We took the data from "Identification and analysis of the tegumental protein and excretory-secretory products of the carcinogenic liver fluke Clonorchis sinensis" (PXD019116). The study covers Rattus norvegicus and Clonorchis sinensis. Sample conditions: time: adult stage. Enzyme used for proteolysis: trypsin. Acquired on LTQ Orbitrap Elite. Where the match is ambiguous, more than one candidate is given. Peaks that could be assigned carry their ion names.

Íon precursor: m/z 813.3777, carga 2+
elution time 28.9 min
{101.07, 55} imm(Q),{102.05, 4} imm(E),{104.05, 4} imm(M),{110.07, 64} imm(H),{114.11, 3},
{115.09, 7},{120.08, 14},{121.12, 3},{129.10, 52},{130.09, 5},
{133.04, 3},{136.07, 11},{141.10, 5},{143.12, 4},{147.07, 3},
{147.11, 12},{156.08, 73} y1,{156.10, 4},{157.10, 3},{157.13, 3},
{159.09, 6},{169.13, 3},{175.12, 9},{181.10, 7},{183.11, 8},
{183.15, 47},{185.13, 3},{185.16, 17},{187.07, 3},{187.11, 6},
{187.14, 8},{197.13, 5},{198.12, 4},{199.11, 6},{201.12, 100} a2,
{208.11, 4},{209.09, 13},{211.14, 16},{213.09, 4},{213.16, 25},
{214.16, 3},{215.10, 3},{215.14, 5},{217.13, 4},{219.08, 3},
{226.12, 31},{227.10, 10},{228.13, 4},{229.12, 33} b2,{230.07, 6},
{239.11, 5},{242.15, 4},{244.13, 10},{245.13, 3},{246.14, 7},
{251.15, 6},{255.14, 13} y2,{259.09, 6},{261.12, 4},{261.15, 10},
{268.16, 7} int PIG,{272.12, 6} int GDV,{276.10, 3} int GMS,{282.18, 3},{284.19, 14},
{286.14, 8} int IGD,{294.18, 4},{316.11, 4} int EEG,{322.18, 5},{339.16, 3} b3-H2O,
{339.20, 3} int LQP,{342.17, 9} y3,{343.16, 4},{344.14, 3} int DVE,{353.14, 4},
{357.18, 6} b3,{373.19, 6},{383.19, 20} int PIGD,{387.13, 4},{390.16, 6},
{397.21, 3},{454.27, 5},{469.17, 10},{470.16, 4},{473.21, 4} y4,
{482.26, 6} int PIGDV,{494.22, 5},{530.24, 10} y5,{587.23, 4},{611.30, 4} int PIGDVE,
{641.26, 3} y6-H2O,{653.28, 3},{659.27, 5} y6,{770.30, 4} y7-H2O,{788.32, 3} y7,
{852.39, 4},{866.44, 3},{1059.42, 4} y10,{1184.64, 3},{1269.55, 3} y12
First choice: DLQPIGDVEEGMSVH (very strong, 99%)
Theoretical neutral mass: 1624.7403 Da
Mass error: +0.3 ppm
Matched intensity: 46%
Cleavages seen: 10 of 14
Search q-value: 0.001
Cleavage: one end was not made by the enzyme